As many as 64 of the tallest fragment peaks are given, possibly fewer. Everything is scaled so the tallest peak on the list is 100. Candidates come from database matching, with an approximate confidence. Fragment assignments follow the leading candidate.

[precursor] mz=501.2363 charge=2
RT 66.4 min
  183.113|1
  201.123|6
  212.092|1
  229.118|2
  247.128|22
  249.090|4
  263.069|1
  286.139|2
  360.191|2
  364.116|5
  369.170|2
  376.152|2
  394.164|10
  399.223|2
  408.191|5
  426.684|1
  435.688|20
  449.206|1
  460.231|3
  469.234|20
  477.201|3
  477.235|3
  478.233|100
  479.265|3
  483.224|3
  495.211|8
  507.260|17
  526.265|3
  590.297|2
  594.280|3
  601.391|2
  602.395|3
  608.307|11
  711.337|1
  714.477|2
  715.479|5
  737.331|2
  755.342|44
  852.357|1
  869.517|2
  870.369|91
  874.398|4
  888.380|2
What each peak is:
183.113	int VT-H2O
201.123	int VT
229.118	y2-H2O
247.128	y2
249.090	int TM[+15.9949]
263.069	int M[+15.9949]D
360.191	int PYV
364.116	int TM[+15.9949]D
376.152	y3-H2O
394.164	y3
408.191	b3
469.234	prec-CH4SO^2
477.201	y4-H2O
479.265	a4
495.211	y4
507.260	b4
590.297	b5-H2O
594.280	y5
608.307	b5
737.331	b6-H2O
755.342	b6
852.357	b7-H2O
870.369	b7
Interpretation: FPYVTM[+15.9949]DI
Estimated probability: 0.98
Mods: oxidation on M6
Matched intensity: 62%
Backbone bonds with an ion: 5 of 7
Protein: Translocation protein SEC63 homolog (SEC63, Q9UGP8)
Observed mass: 1000.458 Da

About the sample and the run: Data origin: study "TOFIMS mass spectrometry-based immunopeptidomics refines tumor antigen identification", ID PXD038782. The sample analysed here came from Homo sapiens. Recorded for this sample: extract: HLA ligand immunoaffinity purification; method: Orbitrap Fusion Lumos DDA. Measurement was carried out with no protease digestion. The fragmentation method was CID.